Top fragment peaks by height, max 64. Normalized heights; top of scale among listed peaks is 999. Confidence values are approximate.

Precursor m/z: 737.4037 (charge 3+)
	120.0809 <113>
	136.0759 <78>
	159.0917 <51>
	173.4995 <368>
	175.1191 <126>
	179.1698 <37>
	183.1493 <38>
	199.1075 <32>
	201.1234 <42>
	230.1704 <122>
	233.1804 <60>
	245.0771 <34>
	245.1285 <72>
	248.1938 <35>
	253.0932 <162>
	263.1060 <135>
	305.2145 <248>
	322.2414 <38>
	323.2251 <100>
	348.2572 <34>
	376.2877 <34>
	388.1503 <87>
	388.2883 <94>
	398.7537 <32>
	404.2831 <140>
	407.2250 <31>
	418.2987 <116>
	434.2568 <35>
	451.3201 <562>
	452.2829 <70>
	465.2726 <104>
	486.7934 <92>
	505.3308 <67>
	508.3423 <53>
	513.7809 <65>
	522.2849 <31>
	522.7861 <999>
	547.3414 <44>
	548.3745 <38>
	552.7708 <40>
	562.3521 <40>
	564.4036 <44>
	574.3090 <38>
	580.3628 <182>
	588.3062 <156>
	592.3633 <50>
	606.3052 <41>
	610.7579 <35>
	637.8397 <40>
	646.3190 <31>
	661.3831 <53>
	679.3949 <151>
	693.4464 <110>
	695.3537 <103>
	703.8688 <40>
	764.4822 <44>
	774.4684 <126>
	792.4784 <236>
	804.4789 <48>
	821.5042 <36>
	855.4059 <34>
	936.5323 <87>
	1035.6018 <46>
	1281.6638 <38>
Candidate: (tmtpro)-VTSSLHDMVDQLEK(tmtpro)
Reliability: confident, 99%
Mods: a TMTpro tag on the N-terminus and a TMTpro tag on K14 | Formula: C83[13C]14H162N20[15N]4O31S | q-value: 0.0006 | Measured neutral mass: 2209.189 Da | Order not fixed by the main ion series: none
Matched peaks: 451.3201 y1 +K(tmtpro), 580.3628 y2 +E, 693.4464 y3 +L, 821.5042 y4 +Q, 936.5323 y5 +D, 1035.6018 y6 +V, 1281.6638 y8 +DM, 404.2831 b1 +(tmtpro)-V, 505.3308 b2 +T, 592.3633 b3 +S, 679.3949 b4 +S, 792.4784 b5 +L, 465.2726 b6++ +H, 522.7861 b7++ +D, 588.3062 b8++ +M, 637.8397 b9++ +V, 695.3537 b10++ +D, 562.3521 y2-H2O, 804.4789 y4-NH3, 661.3831 b4-H2O, 774.4684 b5-H2O, 513.7809 b7-H2O++, 376.2877 a1, 764.4822 a5, 201.1234 SL internal, 253.0932 HD internal, 305.2145 intact tag

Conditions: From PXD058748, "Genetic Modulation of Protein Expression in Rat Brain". Organism: Rattus norvegicus. The proteins underwent trypsin digestion. Acquired on Orbitrap Fusion with HCD.